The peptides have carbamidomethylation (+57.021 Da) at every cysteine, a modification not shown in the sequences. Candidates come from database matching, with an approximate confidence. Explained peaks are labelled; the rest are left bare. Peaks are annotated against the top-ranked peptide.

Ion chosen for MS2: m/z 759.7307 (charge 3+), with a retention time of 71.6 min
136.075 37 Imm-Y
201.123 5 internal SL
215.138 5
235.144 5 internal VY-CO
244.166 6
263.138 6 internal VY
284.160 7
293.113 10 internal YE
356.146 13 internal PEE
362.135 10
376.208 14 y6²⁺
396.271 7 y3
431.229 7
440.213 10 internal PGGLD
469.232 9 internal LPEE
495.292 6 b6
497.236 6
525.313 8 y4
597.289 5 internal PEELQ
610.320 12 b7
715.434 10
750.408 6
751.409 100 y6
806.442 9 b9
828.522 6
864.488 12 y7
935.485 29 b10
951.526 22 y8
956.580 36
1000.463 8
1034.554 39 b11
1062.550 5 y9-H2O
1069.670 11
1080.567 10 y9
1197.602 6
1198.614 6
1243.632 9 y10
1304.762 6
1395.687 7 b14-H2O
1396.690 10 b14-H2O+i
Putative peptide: LGPGGLDPVEVYESLPEELQK(+8.01) [high]
Modifications: a heavy SILAC label on K21
Elemental formula: C96[13C]6H161N21[15N]2O35
Calculated mass: 2276.1667 Da
Precursor mass error: +1.5 ppm
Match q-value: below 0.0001

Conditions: The sample was sourced from Homo sapiens. The sample: strain: PC-3; material: cells; extract: streptavidin pull-down of APEX-biotinylated proteins; silac mix: light empty-vector APEX control and heavy APEX-G3BP1. For digestion, trypsin was used. MS2 spectra: HCD, acquired on Orbitrap Fusion Lumos.